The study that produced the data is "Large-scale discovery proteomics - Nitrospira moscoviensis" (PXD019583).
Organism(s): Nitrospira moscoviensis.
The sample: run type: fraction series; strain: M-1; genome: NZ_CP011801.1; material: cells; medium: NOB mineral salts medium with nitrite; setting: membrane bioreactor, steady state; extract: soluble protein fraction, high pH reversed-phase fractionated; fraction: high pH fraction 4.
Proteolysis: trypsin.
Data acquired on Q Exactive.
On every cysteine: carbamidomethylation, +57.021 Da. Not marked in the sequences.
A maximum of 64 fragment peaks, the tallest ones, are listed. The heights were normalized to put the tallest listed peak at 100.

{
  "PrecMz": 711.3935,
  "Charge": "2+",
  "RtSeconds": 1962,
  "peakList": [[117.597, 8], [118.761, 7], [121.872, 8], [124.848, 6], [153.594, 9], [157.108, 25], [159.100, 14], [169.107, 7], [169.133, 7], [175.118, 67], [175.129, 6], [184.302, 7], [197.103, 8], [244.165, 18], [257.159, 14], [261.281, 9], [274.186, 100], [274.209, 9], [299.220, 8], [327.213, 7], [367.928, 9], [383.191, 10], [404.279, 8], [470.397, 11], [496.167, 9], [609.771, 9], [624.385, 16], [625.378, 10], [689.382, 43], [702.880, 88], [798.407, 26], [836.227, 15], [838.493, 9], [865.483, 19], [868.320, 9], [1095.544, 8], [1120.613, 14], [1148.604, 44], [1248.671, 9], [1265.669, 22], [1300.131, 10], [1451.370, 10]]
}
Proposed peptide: RGLPVTPGSPGEVR 90%
Modified residues: none
Chemical formula: C61H104N20O19
Precursor error: -4.4 ppm
Bond coverage: 6 of 13
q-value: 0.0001
Species: Nitrospira moscoviensis
Matched peaks: y1-H2O (157.108), y1 (175.118), b2-NH3 (197.103), y2-NH3 (257.159), y2 (274.186), a3 (299.220), b3 (327.213), internal-PGEV (383.191), b6 (624.385), p-NH3 2+ (702.880), y8 (798.407), b9 (865.483), a12 (1120.613), b12 (1148.604), y13 (1265.669)